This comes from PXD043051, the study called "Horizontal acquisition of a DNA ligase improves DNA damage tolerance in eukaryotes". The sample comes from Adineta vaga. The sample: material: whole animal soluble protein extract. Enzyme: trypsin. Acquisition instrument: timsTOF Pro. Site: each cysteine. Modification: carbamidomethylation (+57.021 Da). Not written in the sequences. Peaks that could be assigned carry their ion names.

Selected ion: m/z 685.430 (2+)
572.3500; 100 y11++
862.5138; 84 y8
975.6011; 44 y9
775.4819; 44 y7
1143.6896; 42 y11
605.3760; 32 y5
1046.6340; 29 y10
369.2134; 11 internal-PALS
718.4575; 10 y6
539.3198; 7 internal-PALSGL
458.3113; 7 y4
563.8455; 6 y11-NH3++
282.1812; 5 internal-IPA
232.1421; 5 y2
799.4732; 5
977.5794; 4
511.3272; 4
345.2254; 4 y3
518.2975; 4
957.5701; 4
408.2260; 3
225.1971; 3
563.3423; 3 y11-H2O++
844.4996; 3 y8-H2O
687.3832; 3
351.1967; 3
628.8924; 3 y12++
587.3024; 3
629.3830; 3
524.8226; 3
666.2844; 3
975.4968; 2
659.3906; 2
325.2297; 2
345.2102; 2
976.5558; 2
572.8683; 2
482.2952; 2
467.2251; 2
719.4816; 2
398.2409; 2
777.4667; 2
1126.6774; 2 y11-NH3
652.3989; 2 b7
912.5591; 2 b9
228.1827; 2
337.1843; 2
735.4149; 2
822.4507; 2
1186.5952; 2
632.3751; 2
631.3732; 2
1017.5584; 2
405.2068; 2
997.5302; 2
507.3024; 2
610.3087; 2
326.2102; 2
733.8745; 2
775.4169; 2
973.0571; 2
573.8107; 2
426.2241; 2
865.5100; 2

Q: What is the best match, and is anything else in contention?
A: IIPALSGLFILGR
ID confidence: 99%

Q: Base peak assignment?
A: At m/z 572.3500 the ion is y11++, which denotes the last 11 residues (PALSGLFILGR), charge 2+.

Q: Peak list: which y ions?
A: y2, y3, y4, y5, y6, y7, y8, y9, y10, y11 and y12.

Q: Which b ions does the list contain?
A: b7 and b9.

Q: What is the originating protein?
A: EGF-like domain-containing protein (XAT740_LOCUS23721, A0A814WFU7, Adineta ricciae), residues 563 to 575 (not unique: other genes encoding it, 9).